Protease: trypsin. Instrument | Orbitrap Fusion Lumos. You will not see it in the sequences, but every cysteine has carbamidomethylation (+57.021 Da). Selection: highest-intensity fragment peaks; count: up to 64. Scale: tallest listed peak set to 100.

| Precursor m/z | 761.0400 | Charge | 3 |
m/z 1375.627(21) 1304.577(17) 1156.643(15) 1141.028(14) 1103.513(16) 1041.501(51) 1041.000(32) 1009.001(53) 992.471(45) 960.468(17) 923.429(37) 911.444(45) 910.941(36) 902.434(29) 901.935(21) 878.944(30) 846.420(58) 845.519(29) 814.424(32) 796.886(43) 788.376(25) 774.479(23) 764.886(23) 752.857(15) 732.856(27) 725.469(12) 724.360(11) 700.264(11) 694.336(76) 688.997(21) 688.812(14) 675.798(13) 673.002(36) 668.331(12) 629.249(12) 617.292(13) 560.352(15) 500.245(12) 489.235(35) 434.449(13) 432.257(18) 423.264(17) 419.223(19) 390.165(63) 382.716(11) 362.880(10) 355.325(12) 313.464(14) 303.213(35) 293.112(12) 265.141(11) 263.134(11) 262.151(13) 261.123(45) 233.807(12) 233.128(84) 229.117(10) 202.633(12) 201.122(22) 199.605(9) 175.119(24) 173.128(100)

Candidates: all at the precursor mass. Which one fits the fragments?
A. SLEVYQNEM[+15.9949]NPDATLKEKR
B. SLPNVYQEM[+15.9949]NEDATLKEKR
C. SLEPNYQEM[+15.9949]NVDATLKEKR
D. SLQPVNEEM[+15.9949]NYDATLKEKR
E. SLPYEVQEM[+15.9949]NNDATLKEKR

E
In terms of matched b and y ions, the counts are 10 for A, 10 for B, 9 for C, 9 for D and 15 for E.

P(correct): 0.99
Fragment annotation:
ion	m/z
y1 +R	175.119
y2 +K	303.213
y3 +E	432.257
y4 +K	560.352
y6 +TL	774.479
y7 +A	845.519
y7++	423.264
y11++	668.331
y12++ +E	732.856
y13++ +Q	796.886
y14++ +V	846.420
y15++ +E	910.941
y16++ +Y	992.471
y17++ +P	1041.000
y17+++	694.336
b2 +SL	201.122
y13-CH4SO++	764.886
y13-NH3++	788.376
y14-CH4SO++	814.424
y15-CH4SO++	878.944
y15-H2O++	901.935
y15-NH3++	902.434
y16-CH4SO++	960.468
y17-CH4SO++	1009.001
a2	173.128
int PYE	390.165
int PYEV	489.235
int PYEVQ	617.292
y15++ 13C	911.444
y17++ 13C	1041.501